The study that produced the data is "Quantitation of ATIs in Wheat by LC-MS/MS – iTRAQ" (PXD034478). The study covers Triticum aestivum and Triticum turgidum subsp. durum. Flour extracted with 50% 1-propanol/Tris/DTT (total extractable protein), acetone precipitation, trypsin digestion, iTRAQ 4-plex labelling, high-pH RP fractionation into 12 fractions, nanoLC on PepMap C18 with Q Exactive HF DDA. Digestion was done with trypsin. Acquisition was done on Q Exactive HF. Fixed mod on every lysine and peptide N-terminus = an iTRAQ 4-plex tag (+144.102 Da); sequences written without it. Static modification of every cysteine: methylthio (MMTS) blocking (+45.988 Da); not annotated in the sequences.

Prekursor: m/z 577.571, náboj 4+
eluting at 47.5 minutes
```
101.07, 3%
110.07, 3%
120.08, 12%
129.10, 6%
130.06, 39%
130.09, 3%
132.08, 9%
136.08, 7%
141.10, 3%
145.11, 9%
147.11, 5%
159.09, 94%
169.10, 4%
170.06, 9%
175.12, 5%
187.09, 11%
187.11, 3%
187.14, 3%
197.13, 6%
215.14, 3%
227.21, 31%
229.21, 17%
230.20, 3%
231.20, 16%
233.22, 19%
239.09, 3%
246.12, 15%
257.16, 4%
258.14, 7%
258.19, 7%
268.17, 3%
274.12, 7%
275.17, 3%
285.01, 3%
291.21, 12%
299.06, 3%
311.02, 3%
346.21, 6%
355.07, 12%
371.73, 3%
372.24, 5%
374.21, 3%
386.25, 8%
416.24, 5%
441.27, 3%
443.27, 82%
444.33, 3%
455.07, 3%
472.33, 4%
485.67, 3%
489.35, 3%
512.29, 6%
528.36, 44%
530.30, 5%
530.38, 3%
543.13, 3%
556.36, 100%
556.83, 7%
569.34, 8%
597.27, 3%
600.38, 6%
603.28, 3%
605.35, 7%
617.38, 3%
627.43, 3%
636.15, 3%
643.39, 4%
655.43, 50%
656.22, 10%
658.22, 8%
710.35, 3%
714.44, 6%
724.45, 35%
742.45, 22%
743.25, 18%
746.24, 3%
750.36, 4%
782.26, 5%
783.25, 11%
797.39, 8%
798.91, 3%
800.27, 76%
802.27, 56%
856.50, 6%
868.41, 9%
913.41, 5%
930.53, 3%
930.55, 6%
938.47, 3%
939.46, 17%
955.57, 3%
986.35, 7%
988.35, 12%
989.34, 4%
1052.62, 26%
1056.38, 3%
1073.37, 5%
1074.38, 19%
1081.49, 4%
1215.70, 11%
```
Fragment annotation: y1 +R = 175.12; y5 = 569.34; y7 +NK = 955.57; y8 +P = 1052.62; y9 +Y = 1215.70; b1 +L = 258.19; b3 +TL = 472.33; b4 +Q = 600.38; y2-NH3 = 257.16; a1 = 230.20; a3 = 444.33; Q immonium = 101.07; F immonium = 120.08; Y immonium = 136.08; tag ion = 145.11
Peptide matches:
1) LTLQFTEDYPNKPPTVR (fairly high)
Modifications: only the fixed ones | Chemical formula: C100[13C]6H167N25[15N]2O30 | Calculated mass: 2306.2514 Da | Backbone bonds with an ion: 8 of 16 | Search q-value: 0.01 | Neutral mass: 2306.255 Da | Residues whose order the peaks leave open: T2-L3, F5-D8, N11-K12, P13-V16